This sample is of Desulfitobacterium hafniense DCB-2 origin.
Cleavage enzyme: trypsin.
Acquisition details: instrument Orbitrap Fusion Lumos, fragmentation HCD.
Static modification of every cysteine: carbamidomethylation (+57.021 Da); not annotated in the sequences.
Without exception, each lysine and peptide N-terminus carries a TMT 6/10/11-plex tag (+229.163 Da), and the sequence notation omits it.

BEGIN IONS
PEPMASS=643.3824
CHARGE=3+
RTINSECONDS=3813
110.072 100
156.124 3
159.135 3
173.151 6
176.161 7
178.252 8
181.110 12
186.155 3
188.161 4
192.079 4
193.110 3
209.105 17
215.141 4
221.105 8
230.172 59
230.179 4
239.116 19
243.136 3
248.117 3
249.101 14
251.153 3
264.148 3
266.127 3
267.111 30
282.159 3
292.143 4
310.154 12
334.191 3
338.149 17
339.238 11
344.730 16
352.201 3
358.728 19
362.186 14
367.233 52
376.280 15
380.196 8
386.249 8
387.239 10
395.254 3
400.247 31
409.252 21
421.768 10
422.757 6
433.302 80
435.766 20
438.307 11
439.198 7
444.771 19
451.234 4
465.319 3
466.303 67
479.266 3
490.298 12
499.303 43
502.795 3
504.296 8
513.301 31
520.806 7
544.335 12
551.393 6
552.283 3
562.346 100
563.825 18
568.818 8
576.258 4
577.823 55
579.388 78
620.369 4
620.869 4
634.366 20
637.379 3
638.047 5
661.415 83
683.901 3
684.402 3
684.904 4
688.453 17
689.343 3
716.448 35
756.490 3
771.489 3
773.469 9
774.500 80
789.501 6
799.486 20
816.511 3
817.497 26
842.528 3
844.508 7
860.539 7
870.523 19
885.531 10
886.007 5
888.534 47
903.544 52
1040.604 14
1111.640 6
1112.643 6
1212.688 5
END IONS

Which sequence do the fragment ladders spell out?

At charge 3+, a precursor m/z of 643.3824 gives a neutral mass of 1927.125 Da.

Stepping through the y ions from the C-terminus, beginning from water plus a proton (19.018):
y1 376.280: +357.262 = K(+229.16)
y2 433.302: +57.022 = G
y3 562.346: +129.044 = E
y4 661.415: +99.069 = V
y5 774.500: +113.085 = L/I
y6 903.544: +129.044 = E
y7 1040.604: +137.060 = H
y8 1111.640: +71.036 = A
y9 1212.688: +101.048 = T
Difference between MH+ and the last y ion: 715.44 = a gap that may be E + K(+229.16), after taking off the terminal +229.16 (this step gives no order)

From the N-terminus, the b series, with one proton (1.007) as its origin:
b1 367.233: +366.226 = H with the terminal +229.16
b2 466.303: +99.070 = V
b3 579.388: +113.085 = L/I
b4 716.448: +137.060 = H
b5 817.497: +101.049 = T
b6 888.534: +71.037 = A

The peptide matched here is HVLHTAHELVEGK; its mass is calculated as 1927.105 Da. The masses do not tell L from I, so that choice is not read from the ladders.

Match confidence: 99%
What each peak is:
- 376.280: y1 +K
- 433.302: y2 +G
- 562.346: y3 +E
- 661.415: y4 +V
- 774.500: y5 +L
- 903.544: y6 +E
- 1040.604: y7 +H
- 520.806: y7++
- 1111.640: y8 +A
- 1212.688: y9 +T
- 367.233: b1 +H
- 466.303: b2 +V
- 579.388: b3 +L
- 716.448: b4 +H
- 358.728: b4++
- 817.497: b5 +T
- 409.252: b5++
- 888.534: b6 +A
- 444.771: b6++
- 513.301: b7++ +H
- 577.823: b8++ +E
- 634.366: b9++ +L
- 683.901: b10++ +V
- 544.335: y3-H2O
- 756.490: y5-H2O
- 885.531: y6-H2O
- 799.486: b5-H2O
- 400.247: b5-H2O++
- 870.523: b6-H2O
- 435.766: b6-H2O++
- 504.296: b7-H2O++
- 568.818: b8-H2O++
- 339.238: a1
- 438.307: a2
- 551.393: a3
- 688.453: a4
- 789.501: a5
- 860.539: a6
- 637.379: prec-H2O+++
- 181.110: internal AH-CO
- 209.105: internal AH
- 215.141: internal EL-CO
- 221.105: internal HT-H2O
- 239.116: internal HT
- 243.136: internal EL
- 249.101: internal HE-H2O
- 251.153: internal LH
- 267.111: internal HE
- 292.143: internal HTA-H2O
- 310.154: internal HTA
- 334.191: internal LHT-H2O
- 338.149: internal AHE
- 352.201: internal LHT
- 362.186: internal HEL-H2O
- 380.196: internal HEL
- 439.198: internal TAHE
- 451.234: internal AHEL
- 479.266: internal HELV
- 110.072: imm(H)
- 230.172: whole tag
- 684.402: b10++ 13C
- 684.904: b10++ 13C2
- 1112.643: y8 13C